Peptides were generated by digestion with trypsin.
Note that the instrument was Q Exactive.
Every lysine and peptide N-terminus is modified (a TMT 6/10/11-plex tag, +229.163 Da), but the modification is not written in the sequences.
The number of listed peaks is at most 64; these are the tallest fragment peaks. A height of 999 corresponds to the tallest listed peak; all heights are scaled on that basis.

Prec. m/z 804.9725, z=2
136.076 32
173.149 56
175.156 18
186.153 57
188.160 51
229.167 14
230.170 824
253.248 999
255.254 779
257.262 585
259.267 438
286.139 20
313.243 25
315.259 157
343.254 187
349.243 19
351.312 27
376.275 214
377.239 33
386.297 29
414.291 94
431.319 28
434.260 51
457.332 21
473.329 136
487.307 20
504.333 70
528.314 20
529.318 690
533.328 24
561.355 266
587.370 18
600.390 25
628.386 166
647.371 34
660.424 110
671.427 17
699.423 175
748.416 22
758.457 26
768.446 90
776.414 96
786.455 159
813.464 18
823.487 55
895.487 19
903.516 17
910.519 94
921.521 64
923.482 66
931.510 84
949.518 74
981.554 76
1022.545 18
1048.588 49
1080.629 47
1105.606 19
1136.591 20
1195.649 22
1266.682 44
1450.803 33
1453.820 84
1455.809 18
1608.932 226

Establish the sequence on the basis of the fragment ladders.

With a charge of 2+, the precursor at m/z 804.9725 amounts to 1607.930 Da as a neutral molecule.

y series read C-terminus first; origin at water plus a proton (19.018):
y1 376.275: +357.257 = K(+229.16)
y2 504.333: +128.058 = Q
y3 561.355: +57.022 = G
y4 660.424: +99.069 = V
y5 823.487: +163.063 = Y
y6 910.519: +87.032 = S
y7 981.554: +71.035 = A
y8 1080.629: +99.075 = V
y9 1195.649: +115.020 = D
y10 1266.682: +71.033 = A
Taking the last y ion from MH+ leaves 342.26 = L/I with the terminal +229.16

The b series goes from the N-terminus, and its starting value is a proton (1.007):
b1 343.254: +342.247 = L/I with the terminal +229.16
b2 414.291: +71.037 = A
b3 529.318: +115.027 = D
b4 628.386: +99.068 = V
b5 699.423: +71.037 = A
b6 786.455: +87.032 = S
b7 949.518: +163.063 = Y
b8 1048.588: +99.070 = V
b9 1105.606: +57.018 = G
From the final b ion to the full peptide (MH+, water subtracted): 485.32 = a gap that may be K(+229.16) + Q (this step gives no order)

Peptide match LADVASYVGQK; calc. mass 1607.929 Da. The steps do not tell L from I, so the letters chosen there are not shown by the ladders.

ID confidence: 0.99
Annotated peaks:
230.170: intact tag
529.318: b3
561.355: y3
1608.932: precursor
376.275: y1
343.254: b1
699.423: b5
628.386: b4
786.455: b6
315.259: a1
660.424: y4
910.519: y6
414.291: b2
768.446: b6-H2O
931.510: b7-H2O
981.554: y7
949.518: b7
504.333: y2
921.521: a7
823.487: y5
1048.588: b8
1080.629: y8
1266.682: y10
136.076: imm Y
386.297: a2
758.457: a6
600.390: a4
1195.649: y9
487.307: y2-NH3
286.139: internal ADV
1105.606: b9
671.427: a5